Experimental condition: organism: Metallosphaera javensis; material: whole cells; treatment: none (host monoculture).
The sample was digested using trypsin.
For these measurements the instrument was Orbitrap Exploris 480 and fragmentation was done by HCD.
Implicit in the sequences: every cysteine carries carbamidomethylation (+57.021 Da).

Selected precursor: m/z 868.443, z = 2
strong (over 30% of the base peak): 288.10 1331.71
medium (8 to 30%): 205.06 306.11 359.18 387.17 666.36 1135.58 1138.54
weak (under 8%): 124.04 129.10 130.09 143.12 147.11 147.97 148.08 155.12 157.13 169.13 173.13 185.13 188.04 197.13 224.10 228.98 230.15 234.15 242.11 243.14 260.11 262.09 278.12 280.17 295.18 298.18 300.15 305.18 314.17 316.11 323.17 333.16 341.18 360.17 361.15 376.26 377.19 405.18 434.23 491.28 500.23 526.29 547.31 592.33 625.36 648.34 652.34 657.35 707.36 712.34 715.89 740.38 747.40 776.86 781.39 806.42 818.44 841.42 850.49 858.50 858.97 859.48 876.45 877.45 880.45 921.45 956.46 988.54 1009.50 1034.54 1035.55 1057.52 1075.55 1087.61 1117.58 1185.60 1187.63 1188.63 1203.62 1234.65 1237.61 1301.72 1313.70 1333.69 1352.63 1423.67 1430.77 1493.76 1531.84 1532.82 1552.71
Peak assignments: 147.11 y1 +K; 376.26 y3 +TK; 491.28 y4 +D; 592.33 y5 +T; 707.36 y6 +D; 806.42 y7 +V; 921.45 y8 +D; 1034.54 y9 +L; 1135.58 y10 +T; 1234.65 y11 +V; 1331.71 y12 +P; 666.36 y12++; 1430.77 y13 +V; 715.89 y13++; 205.06 b2 +GM(ox); 306.11 b3 +T; 405.18 b4 +V; 129.10 y1-H2O; 130.09 y1-NH3; 1117.58 y10-H2O; 1313.70 y12-H2O; 657.35 y12-H2O++; 242.11 b3-CH4SO; 288.10 b3-H2O; 387.17 b4-H2O; 278.12 a3; 377.19 a4; 169.13 internal VP-CO; 197.13 internal VP; 230.15 internal TK; 280.17 internal TVP-H2O; 298.18 internal TVP; 526.29 internal PVTLD; 625.36 internal PVTLDV
Possible peptides:
#1 GM(ox)TVPVTLDVDTDTKK: 99%
PTMs: oxidation on M2
Elemental formula: C73H126N18O28S
Theoretical neutral mass: 1734.8710 Da
Bonds covered: 13 of 15
Neutral mass: 1734.871 Da
Residues the ladder does not order: G1-M2, T14-K15
Another precursor seems to contribute: ALEADVEEVEYREGK, 2+, precursor 868.92. Ions: 185.13 b2; 314.17 b3; 652.34 y5; 781.39 y6; 880.45 y7; 956.46 b9; 1009.50 y8; 1138.54 y9; 1237.61 y10; 1352.63 y11; 1423.67 y12; 1552.71 y13